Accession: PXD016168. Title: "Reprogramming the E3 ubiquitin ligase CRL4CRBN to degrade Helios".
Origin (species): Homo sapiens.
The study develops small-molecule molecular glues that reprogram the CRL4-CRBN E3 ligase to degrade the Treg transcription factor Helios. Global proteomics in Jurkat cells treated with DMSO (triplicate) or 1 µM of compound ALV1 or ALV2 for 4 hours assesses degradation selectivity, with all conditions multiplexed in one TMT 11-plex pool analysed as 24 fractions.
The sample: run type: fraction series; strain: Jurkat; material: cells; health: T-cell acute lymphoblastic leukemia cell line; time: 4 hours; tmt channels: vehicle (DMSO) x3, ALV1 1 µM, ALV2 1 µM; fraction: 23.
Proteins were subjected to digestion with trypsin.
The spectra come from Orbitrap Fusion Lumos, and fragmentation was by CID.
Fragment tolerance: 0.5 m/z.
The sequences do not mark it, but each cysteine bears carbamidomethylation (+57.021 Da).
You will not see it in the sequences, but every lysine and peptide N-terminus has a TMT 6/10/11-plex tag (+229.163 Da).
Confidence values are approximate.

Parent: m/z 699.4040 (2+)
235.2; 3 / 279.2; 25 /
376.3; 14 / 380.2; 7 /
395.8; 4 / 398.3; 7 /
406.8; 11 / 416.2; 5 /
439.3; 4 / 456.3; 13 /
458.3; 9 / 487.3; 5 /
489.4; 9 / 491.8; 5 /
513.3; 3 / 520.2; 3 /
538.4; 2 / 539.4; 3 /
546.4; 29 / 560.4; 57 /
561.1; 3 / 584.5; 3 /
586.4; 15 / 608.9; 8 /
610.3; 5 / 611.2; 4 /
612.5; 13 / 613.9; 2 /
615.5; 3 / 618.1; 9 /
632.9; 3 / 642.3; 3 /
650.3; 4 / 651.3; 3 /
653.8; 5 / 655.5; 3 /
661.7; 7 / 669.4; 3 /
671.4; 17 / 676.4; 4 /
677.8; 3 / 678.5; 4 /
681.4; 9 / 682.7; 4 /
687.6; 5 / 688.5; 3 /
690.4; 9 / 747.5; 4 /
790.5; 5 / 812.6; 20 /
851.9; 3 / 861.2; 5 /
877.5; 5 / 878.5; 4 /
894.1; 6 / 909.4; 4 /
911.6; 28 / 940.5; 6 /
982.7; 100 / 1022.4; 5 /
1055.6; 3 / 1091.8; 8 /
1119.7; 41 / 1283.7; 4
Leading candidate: IDQILVAHPY
Confidence in the match: 99%
PTMs: only the fixed ones
Molecular formula: C63[13C]4H105N14[15N]O17
Mass error: +1.2 ppm
Intensity explained: 60%
Taxon: Homo sapiens
Neutral mass: 1396.793 Da
Peptide ends: one end was not made by the enzyme
Annotation:
- 982.7: b7
- 560.4: b8 2+
- 1119.7: b8
- 911.6: b6
- 279.2: y2
- 812.6: b5 or y7
- 671.4: a4
- 586.4: y5 or b3
- 406.8: y7 2+
- 681.4: b4-H2O
- 458.3: b2
- 690.4: precursor-H2O 2+
- 1091.8: a8
- 398.3: y3-H2O
- 940.5: y8
- 416.2: y3
- 487.3: y4
- 1055.6: y9